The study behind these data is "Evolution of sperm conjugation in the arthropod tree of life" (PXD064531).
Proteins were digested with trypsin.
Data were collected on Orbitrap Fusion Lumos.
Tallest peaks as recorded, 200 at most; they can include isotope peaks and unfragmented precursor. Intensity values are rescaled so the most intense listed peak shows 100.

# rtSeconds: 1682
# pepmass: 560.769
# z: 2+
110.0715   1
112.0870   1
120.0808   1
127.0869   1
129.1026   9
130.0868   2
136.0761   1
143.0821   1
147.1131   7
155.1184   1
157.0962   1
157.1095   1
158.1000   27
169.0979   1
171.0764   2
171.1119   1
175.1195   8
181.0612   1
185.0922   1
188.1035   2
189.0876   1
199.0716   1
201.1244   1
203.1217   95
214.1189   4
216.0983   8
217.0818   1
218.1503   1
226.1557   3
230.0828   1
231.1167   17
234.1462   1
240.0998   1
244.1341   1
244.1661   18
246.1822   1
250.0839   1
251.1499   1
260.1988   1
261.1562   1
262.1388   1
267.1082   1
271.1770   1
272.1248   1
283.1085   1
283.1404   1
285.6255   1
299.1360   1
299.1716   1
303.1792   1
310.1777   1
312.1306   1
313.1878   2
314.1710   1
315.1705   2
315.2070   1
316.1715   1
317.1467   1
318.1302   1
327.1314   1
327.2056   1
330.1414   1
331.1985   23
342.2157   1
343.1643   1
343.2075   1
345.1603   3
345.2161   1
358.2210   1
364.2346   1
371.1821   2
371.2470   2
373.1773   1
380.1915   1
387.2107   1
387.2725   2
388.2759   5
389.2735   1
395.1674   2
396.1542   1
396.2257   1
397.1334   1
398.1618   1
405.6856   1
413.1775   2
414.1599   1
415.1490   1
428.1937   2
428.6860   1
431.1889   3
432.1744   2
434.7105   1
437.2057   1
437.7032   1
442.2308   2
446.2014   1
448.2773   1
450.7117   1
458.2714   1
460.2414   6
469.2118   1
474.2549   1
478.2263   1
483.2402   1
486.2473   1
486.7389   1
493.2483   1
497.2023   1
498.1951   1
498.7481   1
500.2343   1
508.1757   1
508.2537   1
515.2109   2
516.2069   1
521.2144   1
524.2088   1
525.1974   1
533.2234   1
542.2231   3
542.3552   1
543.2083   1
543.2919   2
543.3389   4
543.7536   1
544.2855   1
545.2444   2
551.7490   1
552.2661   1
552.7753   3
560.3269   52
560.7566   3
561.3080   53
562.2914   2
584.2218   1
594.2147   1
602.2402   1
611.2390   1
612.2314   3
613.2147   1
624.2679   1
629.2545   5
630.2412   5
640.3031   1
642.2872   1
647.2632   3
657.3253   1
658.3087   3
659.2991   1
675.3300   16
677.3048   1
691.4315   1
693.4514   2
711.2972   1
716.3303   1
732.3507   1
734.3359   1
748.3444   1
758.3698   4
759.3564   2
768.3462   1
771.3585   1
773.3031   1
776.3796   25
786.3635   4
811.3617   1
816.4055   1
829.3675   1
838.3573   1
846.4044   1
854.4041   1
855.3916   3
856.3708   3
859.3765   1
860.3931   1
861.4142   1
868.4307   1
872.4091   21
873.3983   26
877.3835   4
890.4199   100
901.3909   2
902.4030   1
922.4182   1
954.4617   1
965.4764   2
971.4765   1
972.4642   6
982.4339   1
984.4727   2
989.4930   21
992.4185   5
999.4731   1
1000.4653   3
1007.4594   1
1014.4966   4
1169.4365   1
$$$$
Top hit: MVNTNTESPK (very strong, 99%)
Modifications: none
Elemental formula: C45H77N13O18S
Monoisotopic mass: 1119.5230 Da
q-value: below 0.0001
Neutral mass: 1119.523 Da
Identified fragments: y1 (147.1131), y2 (244.1661), y3 (331.1985), y4 (460.2414), y6 (675.3300), y7 (776.3796), y8 (890.4199), y9 (989.4930), b2 (231.1167), b3 (345.1603), y1-H2O (129.1026), y1-NH3 (130.0868), y2-H2O (226.1557), y3-H2O (313.1878), y3-NH3 (314.1710), y4-H2O (442.2308), y6-H2O (657.3253), y6-NH3 (658.3087), y7-H2O (758.3698), y7-NH3 (759.3564), y8-H2O (872.4091), y8-NH3 (873.3983), y8-NH3 2+ (437.2057), y9-H2O (971.4765), y9-NH3 (972.4642), y9-H2O 2+ (486.2473), y9-NH3 2+ (486.7389), b4-H2O (428.1937), a2 (203.1217), internal SP-CO (157.0962), internal SP (185.0922), internal NT-CO (188.1035), internal ES-CO (189.0876), internal ES-H2O (199.0716), internal VN (214.1189), internal NT (216.0983), internal ES (217.0818), internal TNT-H2O (299.1360), internal NTN-H2O (312.1306), internal TNT (317.1467), internal TES (318.1302), internal NTN (330.1414), internal NTNT (431.1889), internal NTES (432.1744)